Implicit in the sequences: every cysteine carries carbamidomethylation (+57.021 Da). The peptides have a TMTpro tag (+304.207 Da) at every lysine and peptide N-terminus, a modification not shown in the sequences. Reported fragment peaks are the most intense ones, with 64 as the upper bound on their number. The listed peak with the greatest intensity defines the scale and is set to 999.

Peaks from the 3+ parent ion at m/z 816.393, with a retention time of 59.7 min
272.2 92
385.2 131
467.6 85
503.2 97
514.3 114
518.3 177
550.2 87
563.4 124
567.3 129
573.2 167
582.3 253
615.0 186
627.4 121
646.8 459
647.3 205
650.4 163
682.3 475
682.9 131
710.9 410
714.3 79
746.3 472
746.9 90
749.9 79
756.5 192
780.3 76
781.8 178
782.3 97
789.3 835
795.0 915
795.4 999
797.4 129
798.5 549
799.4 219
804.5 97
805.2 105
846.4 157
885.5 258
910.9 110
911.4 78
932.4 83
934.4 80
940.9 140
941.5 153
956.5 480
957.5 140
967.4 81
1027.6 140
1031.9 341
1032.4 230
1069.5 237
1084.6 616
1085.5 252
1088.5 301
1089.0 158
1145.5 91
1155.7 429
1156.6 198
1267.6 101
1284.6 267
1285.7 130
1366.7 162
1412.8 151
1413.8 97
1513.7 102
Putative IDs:
* M(ox)DTEHTQEAGAAEELELPR (very high, 99%)
Modifications: oxidation on M1
Intensity explained: 57%
Backbone bonds with an ion: 15 of 18
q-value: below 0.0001
From protein: Glutamate-1-semialdehyde aminotransferase (KY5_0147c, A0A291Q0Z0)
Residues: 1-19
Precursor neutral mass: 2446.157 Da
Ion assignments: [(272.2, "y2"), (385.2, "y3"), (514.3, "y4"), (627.4, "y5"), (756.5, "y6"), (885.5, "y7"), (956.5, "y8"), (1027.6, "y9"), (1084.6, "y10"), (1155.7, "y11"), (1284.6, "y12"), (1412.8, "y13"), (1513.7, "y14"), (940.9, "y17(2+)"), (567.3, "b2"), (797.4, "b4"), (934.4, "b5"), (467.6, "b5(2+)"), (518.3, "b6(2+)"), (582.3, "b7(2+)"), (646.8, "b8(2+)"), (682.3, "b9(2+)"), (710.9, "b10(2+)"), (746.3, "b11(2+)"), (781.8, "b12(2+)"), (846.4, "b13(2+)"), (910.9, "b14(2+)"), (967.4, "b15(2+)"), (1031.9, "b16(2+)"), (1088.5, "b17(2+)"), (1267.6, "y12-NH3"), (650.4, "b3-H2O"), (780.3, "b4-NH3"), (1145.5, "b7-H2O"), (957.5, "y8+i"), (1085.5, "y10+i"), (1156.6, "y11+i"), (1285.7, "y12+i"), (1413.8, "y13+i")]

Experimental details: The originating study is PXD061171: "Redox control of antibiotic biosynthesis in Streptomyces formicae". Sample: Streptomyces formicae. The sample: material: whole-cell biomass; medium: SFM agar; time: 5 days growth. Peptides were generated by digestion with trypsin. Mass spectrometer Orbitrap Eclipse, fragmentation CID. Low-resolution MS/MS; allow 0.5 m/z on fragment masses.